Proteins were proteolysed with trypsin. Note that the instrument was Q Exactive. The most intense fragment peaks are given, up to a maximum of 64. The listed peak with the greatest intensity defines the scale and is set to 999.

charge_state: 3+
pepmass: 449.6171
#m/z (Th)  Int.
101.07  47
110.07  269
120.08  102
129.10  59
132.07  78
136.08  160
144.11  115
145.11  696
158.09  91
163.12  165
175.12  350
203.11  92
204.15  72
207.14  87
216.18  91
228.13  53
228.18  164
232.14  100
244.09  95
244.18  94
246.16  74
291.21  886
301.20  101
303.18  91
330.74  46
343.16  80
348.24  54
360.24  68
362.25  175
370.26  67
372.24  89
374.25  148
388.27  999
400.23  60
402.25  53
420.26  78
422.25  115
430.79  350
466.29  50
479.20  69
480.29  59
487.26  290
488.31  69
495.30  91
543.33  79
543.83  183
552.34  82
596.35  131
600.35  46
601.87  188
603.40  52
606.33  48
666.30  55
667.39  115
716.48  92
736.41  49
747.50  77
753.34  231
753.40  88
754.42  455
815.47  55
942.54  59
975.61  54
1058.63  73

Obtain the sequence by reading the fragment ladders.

The neutral mass calculated from the precursor m/z 449.6171 and charge 3+ is 1345.829 Da.

y ions read from the C-terminal end; the starting point is water plus a proton (19.018):
y1 291.21: +272.19 = K(+144.10)
y2 388.27: +97.06 = P
y4 747.50: +359.23 = a gap, perhaps K(+144.10) + S
y6 975.61: +228.11 = a gap, perhaps D + L/I, or E + V, or M + P
Mass difference, last y ion to MH+: 371.23 = a gap, perhaps A + R, or L/I + N, or Q + V, after taking off the terminal +144.10

b series from the N-terminal end, starting value H+ (1.007):
b1 244.18: +243.17 = V with the terminal +144.10
b2 372.24: +128.06 = Q
b3 487.26: +115.02 = D
b4 600.35: +113.09 = L/I

So far the sequence reads [iTRAQ4plex]-VQDL{359.23}PK[iTRAQ4plex], with masses in place of the unread parts. Leu and Ile weigh the same, so both are written L.

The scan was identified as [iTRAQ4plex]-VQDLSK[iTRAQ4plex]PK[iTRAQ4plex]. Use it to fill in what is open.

The gap of 359.23 is SK[iTRAQ4plex], calculated 359.229.
Peptide mass: 1345.829 Da (calculated).

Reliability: firm, 99%
Fragment annotation:
y1	291.21
y2	388.27
y3++	330.74
y4	747.50
y4++	374.25
y5++	430.79
y6	975.61
y6++	488.31
y7++	552.34
b1	244.18
b2	372.24
b3	487.26
b4	600.35
b6++	480.29
y2-H2O	370.26
y7-H2O++	543.33
y7-NH3++	543.83
b6-NH3	942.54
a1	216.18
Imm-Q	101.07
whole tag	145.11